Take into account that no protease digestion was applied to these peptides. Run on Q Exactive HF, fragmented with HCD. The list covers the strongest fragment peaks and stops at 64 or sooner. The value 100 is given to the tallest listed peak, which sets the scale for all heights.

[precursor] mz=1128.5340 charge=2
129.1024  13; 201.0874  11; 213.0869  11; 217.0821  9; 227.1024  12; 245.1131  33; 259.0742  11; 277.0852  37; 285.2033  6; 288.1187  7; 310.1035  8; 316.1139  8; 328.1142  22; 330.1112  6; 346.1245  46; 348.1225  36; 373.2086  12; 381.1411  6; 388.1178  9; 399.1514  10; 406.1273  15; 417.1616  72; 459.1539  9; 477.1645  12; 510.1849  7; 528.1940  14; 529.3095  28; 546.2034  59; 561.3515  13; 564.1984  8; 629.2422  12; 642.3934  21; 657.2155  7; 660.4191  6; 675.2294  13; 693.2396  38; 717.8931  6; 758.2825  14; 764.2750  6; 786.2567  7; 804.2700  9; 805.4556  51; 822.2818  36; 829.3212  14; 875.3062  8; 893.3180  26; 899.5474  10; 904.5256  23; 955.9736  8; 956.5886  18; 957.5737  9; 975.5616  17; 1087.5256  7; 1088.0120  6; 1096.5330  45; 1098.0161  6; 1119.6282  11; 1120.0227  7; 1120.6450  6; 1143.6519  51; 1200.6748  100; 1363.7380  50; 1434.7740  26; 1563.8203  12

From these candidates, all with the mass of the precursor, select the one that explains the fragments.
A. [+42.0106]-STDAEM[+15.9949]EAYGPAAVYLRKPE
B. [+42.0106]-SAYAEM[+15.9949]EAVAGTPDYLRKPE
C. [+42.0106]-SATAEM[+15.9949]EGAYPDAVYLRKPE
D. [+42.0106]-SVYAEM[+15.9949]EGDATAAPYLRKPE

Answer: A

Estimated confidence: firm
Labelled peaks: int. AE (201.0874), b2-H2O (213.0869), int. TD (217.0821), y2-H2O (227.1024), y2 (245.1131), int. EM[+15.9949]-H2O (259.0742), int. EM[+15.9949] (277.0852), int. RK (285.2033), int. TDA (288.1187), int. DAE (316.1139), b3-H2O (328.1142), int. AEM[+15.9949]-H2O (330.1112), b3 (346.1245), int. AEM[+15.9949] (348.1225), y3 (373.2086), int. EM[+15.9949]E-H2O (388.1178), b4-H2O (399.1514), int. EM[+15.9949]E (406.1273), b4 (417.1616), int. AEM[+15.9949]E (477.1645), b5-H2O (528.1940), y4 (529.3095), b5 (546.2034), int. YLRK (561.3515), b6-CH4SO (629.2422), y5 (642.3934), b6-H2O (675.2294), b6 (693.2396), y13 2+ (717.8931), b7-CH4SO (758.2825), b7-H2O (804.2700), y6 (805.4556), b7 (822.2818), b8-CH4SO (829.3212), b8-H2O (875.3062), b8 (893.3180), y7 (904.5256), y17 2+ (955.9736), y8 (975.5616), precursor-CH4SO 2+ (1096.5330), precursor-NH3 2+ (1120.0227), y10 (1143.6519), y11 (1200.6748), y12 (1363.7380), y13 (1434.7740), y14 (1563.8203)